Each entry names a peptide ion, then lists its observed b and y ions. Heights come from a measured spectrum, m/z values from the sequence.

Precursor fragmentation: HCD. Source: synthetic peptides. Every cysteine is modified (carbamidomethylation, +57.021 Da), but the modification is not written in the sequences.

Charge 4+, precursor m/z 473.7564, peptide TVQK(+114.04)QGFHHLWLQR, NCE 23
175.119 <1> (y1)
201.123 <27> (b2)
286.164 <2> (b4^2)
301.674 <1> (y4^2)
303.178 <3> (y2)
329.182 <3> (b3)
350.193 <2> (b5^2)
358.216 <3> (y5^2)
398.549 <2> (y9^3)
416.262 <11> (y3)
426.746 <5> (y6^2)
441.235 <2> (y10^3)
492.921 <4> (b11^3)
495.275 <5> (y7^2)
521.948 <15> (y11^3)
564.634 <100> (y12^3)
568.809 <6> (y8^2)
571.320 <2> (b4)
589.297 <6> (b9^2)
597.320 <34> (y9^2)
597.657 <19> (y13^3)
602.341 <10> (y4)
645.839 <4> (b10^2)
661.349 <8> (y10^2)
715.425 <4> (y5)
738.878 <2> (b11^2)
782.418 <3> (y11^2)
852.484 <2> (y6)

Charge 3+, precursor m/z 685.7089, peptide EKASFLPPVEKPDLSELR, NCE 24
258.145 <6> (b2)
288.203 <8> (y2)
329.182 <9> (b3)
415.224 <5> (y7^2)
416.214 <3> (b4)
479.272 <4> (y8^2)
543.793 <1> (y9^2)
563.282 <2> (b5)
613.843 <2> (b11^2)
617.362 <4> (y5)
641.854 <5> (y11^2)
676.366 <11> (b6)
690.380 <100> (y12^2)
719.882 <1> (b13^2)
746.922 <18> (y13^2)
820.456 <9> (y14^2)
829.441 <20> (y7)
863.972 <24> (y15^2)
884.462 <3> (b16^2)
899.491 <40> (y16^2)
957.536 <2> (y8)
969.540 <2> (b9)
1086.579 <2> (y9)
1098.583 <3> (b10)
1282.700 <2> (y11)
1379.753 <3> (y12)

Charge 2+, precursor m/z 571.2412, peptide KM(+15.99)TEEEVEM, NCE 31
150.058 <100> (y1)
276.138 <5> (b2)
279.101 <22> (y2)
318.139 <2> (b5^2)
377.185 <2> (b3)
378.169 <2> (y3)
382.660 <9> (b6^2)
432.194 <1> (b7^2)
496.716 <2> (b8^2)
506.228 <9> (b4)
635.271 <21> (b5)
636.255 <2> (y5)
764.313 <96> (b6)
863.382 <88> (b7)
992.424 <41> (b8)

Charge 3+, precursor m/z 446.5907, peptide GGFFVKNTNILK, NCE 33
115.050 <25> (b2)
147.113 <64> (y1)
260.197 <50> (y2)
262.119 <28> (b3)
294.689 <1> (y5^2)
373.281 <19> (y3)
409.187 <5> (b4)
415.758 <76> (y7^2)
465.293 <51> (y8^2)
487.324 <19> (y4)
508.255 <2> (b5)
538.827 <70> (y9^2)
588.372 <22> (y5)
612.361 <10> (y10^2)
636.350 <4> (b6)
702.414 <100> (y6)
750.393 <4> (b7)
830.509 <82> (y7)
851.441 <8> (b8)
929.578 <17> (y8)
965.484 <2> (b9)

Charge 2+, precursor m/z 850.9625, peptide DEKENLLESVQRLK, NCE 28
147.113 <19> (y1)
245.077 <11> (b2)
260.197 <14> (y2)
373.172 <9> (b3)
416.298 <12> (y3)
502.214 <32> (b4)
544.357 <23> (y4)
616.257 <18> (b5)
643.425 <11> (y5)
664.880 <21> (y11^2)
721.368 <28> (b12^2)
728.928 <67> (y12^2)
730.457 <53> (y6)
777.910 <39> (b13^2)
793.449 <100> (y13^2)
859.500 <63> (y7)
971.468 <12> (b8)
972.584 <72> (y8)
1085.668 <26> (y9)
1199.711 <42> (y10)
1328.753 <30> (y11)

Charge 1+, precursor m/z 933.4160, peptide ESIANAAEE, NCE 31
148.060 <11> (y1)
217.082 <51> (b2)
277.103 <36> (y2)
330.166 <53> (b3)
348.140 <33> (y3)
401.203 <42> (b4)
419.177 <20> (y4)
515.246 <24> (b5)
533.220 <22> (y5)
586.283 <100> (b6)
604.257 <18> (y6)
657.320 <42> (b7)
786.363 <33> (b8)
804.373 <36> (y8)

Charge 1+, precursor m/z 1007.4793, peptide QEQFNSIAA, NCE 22
258.108 <5> (b2)
386.167 <15> (b3)
475.251 <4> (y5)
533.235 <23> (b4)
622.320 <13> (y6)
647.278 <30> (b5)
734.310 <34> (b6)
750.378 <10> (y7)
847.394 <100> (b7)
918.432 <72> (b8)

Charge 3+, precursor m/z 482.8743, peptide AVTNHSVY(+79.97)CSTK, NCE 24
171.113 <10> (b2)
531.210 <8> (y8^2)
588.231 <4> (y9^2)
638.755 <100> (y10^2)
688.289 <8> (y11^2)
738.253 <3> (y5)
837.321 <1> (y6)
924.353 <3> (y7)

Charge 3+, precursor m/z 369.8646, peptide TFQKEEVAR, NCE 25
175.119 <30> (y1)
246.156 <45> (y2)
249.123 <23> (b2)
345.224 <48> (y3)
366.206 <39> (y6^2)
430.235 <36> (y7^2)
474.267 <52> (y4)
503.769 <100> (y8^2)
603.310 <98> (y5)
731.405 <55> (y6)
763.362 <2> (b6)

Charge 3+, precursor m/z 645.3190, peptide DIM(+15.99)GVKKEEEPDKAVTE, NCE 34
148.060 <60> (y1)
229.118 <43> (b2)
249.108 <100> (y2)
348.177 <3> (y3)
376.154 <20> (b3)
380.198 <24> (y7^2)
419.214 <2> (y4)
433.175 <12> (b4)
459.242 <3> (b8^2)
523.763 <3> (b9^2)
532.244 <5> (b5)
547.309 <8> (y5)
588.284 <8> (b10^2)
636.811 <2> (b11^2)
637.809 <3> (y11^2)
662.336 <9> (y6)
694.324 <7> (b12^2)
701.857 <7> (y12^2)
751.391 <2> (y13^2)
758.372 <8> (b13^2)
759.388 <37> (y7)
779.902 <24> (y14^2)
788.433 <2> (b7)
793.890 <15> (b14^2)
843.424 <11> (b15^2)
853.419 <15> (y15^2)
888.431 <2> (y8)
893.948 <1> (b16^2)
917.476 <1> (b8)
1017.474 <2> (y9)
1046.519 <2> (b9)
1146.516 <3> (y10)
1175.561 <4> (b10)
1274.611 <1> (y11)

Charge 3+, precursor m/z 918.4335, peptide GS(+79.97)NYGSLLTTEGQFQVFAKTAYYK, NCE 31
147.113 <23> (y1)
310.176 <36> (y2)
473.239 <25> (y3)
544.277 <13> (y4)
645.324 <34> (y5)
683.364 <16> (y11^2)
775.904 <28> (y13^2)
840.425 <20> (y14^2)
844.456 <38> (y7)
890.949 <52> (y15^2)
941.473 <100> (y16^2)
991.525 <71> (y8)
998.015 <59> (y17^2)
1054.557 <58> (y18^2)
1090.593 <48> (y9)
1098.073 <16> (y19^2)
1126.583 <44> (y20^2)
1218.652 <32> (y10)
1365.720 <23> (y11)